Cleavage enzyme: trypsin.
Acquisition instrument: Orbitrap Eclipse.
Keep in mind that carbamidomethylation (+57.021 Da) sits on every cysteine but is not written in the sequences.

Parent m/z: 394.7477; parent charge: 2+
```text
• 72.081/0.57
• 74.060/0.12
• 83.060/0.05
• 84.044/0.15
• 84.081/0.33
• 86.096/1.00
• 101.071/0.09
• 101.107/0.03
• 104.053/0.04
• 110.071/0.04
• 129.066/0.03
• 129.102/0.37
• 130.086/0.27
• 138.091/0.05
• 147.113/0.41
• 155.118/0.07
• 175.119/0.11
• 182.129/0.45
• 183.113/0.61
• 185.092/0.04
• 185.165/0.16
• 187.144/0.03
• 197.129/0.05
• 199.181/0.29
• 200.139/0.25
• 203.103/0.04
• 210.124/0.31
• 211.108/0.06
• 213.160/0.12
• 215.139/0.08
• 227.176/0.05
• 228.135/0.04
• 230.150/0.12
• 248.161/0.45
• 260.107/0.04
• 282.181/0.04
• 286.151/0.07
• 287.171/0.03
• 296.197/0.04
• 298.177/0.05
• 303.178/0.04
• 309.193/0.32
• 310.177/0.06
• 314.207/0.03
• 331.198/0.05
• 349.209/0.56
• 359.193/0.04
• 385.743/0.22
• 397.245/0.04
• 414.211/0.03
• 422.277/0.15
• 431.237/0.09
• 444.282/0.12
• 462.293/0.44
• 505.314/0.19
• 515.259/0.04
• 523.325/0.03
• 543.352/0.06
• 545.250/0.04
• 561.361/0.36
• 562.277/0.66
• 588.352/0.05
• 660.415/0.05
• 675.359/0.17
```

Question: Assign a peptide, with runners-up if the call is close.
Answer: {"QVVLTTK": 0.99}

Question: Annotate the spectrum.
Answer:
- 147.113: y1
- 248.161: y2
- 349.209: y3
- 462.293: y4
- 561.361: y5
- 228.135: b2
- 129.102: y1-18
- 130.086: y1-17
- 230.150: y2-18
- 331.198: y3-18
- 444.282: y4-18
- 543.352: y5-18
- 210.124: b2-18
- 211.108: b2-17
- 309.193: b3-18
- 310.177: b3-17
- 422.277: b4-18
- 523.325: b5-18
- 101.071: a1
- 200.139: a2
- 385.743: prec-18^2
- 185.092: internal TT-18
- 185.165: internal VL-28
- 187.144: internal LT-28
- 197.129: internal LT-18
- 203.103: internal TT
- 213.160: internal VL
- 215.139: internal LT
- 296.197: internal VLT-18
- 314.207: internal VLT
- 72.081: immonium V
- 74.060: immonium T
- 84.044: immonium Q-17
- 84.081: immonium K-17
- 86.096: immonium L/I
- 101.107: immonium K

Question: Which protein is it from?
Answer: Rhoptry protein ROP15 (ROP15, S8GHP7), residues 291 to 297.

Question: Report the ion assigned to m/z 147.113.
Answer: Assignment for m/z 147.113: y1, i.e. the last residue (K), charge 1+.

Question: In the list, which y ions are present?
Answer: y1, y2, y3, y4 and y5.

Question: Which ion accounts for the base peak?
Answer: At m/z 86.096 the ion is immonium L/I, which denotes the immonium ion of leucine or isoleucine.